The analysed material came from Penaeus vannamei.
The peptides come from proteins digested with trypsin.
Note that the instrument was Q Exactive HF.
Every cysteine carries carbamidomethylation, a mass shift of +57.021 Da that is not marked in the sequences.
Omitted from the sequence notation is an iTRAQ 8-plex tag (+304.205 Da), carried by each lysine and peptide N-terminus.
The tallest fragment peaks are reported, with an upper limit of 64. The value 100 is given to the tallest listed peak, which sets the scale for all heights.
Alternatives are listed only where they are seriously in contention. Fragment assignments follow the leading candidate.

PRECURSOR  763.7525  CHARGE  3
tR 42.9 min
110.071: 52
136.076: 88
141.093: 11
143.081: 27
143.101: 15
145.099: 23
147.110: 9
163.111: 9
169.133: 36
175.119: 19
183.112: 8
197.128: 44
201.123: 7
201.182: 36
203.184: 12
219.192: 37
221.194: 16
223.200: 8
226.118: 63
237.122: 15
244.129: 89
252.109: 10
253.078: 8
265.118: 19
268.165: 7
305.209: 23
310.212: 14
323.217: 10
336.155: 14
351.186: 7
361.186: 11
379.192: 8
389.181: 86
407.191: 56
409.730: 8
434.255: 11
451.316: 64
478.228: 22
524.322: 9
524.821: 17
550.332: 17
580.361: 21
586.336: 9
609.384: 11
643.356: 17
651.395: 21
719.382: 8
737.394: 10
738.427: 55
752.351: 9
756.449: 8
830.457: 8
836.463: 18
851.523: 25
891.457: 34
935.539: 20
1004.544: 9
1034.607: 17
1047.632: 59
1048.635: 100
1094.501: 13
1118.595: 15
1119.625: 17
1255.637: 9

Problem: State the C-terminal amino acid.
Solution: R, that is, arginine.

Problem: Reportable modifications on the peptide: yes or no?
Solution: None to report.

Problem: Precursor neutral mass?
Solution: 2288.236 Da, calculated as (m/z − 1.00728) × 3.

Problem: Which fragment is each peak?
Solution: 175.119 y(1)+, 550.332 y(4)+, 891.457 y(7)+, 1004.544 y(8)+, 1118.595 y(9)+, 1255.637 y(10)+, 434.255 b(1)+, 737.394 b(4)+, 836.463 b(5)+, 935.539 b(6)+, 1034.607 b(7)+, 586.336 b(8)++, 643.356 b(9)++, 719.382 b(4)-H2O+, 110.071 imm(H), 136.076 imm(Y)

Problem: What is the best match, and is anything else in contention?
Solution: ETTTVVVHNLPEDYLVR
Conf.: 0.99

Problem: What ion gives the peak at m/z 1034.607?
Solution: That peak, m/z 1034.607, is b(7)+: the first 7 residues (ETTTVVV), charge 1+.

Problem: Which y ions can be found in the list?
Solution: y1, y4, y7, y8, y9 and y10.

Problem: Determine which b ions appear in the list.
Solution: b1, b4, b5, b6, b7, b8 and b9.